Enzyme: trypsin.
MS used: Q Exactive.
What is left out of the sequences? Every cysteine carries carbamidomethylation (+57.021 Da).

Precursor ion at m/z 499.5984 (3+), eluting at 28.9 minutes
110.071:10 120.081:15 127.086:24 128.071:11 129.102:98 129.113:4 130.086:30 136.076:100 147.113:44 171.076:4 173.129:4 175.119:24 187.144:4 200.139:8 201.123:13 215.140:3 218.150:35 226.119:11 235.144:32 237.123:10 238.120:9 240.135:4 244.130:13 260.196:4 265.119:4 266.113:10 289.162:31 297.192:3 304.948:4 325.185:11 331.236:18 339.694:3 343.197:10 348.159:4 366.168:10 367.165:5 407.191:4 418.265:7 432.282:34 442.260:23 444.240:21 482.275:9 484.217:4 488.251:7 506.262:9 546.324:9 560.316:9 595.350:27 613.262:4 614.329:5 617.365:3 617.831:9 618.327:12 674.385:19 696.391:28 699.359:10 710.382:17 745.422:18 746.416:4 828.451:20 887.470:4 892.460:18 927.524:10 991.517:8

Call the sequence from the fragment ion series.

The precursor at m/z 499.5984, charge 3+, has a neutral mass of 1495.773 Da.

The y-ion series, read from the C-terminus, with a start of 19.018 (water plus a proton):
y1 147.113: +128.095 = K
y2 260.196: +113.083 = L/I
y3 331.236: +71.040 = A
y4 418.265: +87.029 = S
y 546.324: +128.059 = a mass that would fit Q, or A + G
y 617.365: +71.041 = A
y 674.385: +57.020 = G
y 745.422: +71.037 = A
y 892.460: +147.038 = M(+15.99)
y 991.517: +99.057 = V
Difference between MH+ and the last y ion: 505.26 = a gap (residues unknown)

Sequence with mass gaps: <505.26>VM[Oxidation]AGA<128.059>SALK. Leu and Ile weigh the same, so both are written L.

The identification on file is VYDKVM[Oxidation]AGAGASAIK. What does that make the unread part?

- VYDK: calculated 505.254, observed 505.26
- GA: calculated 128.059, observed 128.059
Its calculated mass is 1495.770 Da, and the precursor gives 1495.773.

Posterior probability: 99%
Fragment assignments: 129.10: y1-H2O | 130.09: y1-NH3 | 136.08: immonium Y | 147.11: y1 | 201.12: y4-NH3++ | 235.14: a2 | 260.20: y2 | 331.24: y3 | 343.20: internal-DKV | 407.19: internal-YDK | 418.27: y4 | 488.25: b4-H2O | 506.26: b4 | 546.32: y6 | 560.32: y12++ | 617.37: y7 | 617.83: y13++ | 618.33: y13++ iso1 | 674.39: y8 | 699.36: y14++ | 745.42: y9 | 887.47: b9-CH4SO | 892.46: y10 | 927.52: y11-CH4SO | 991.52: y11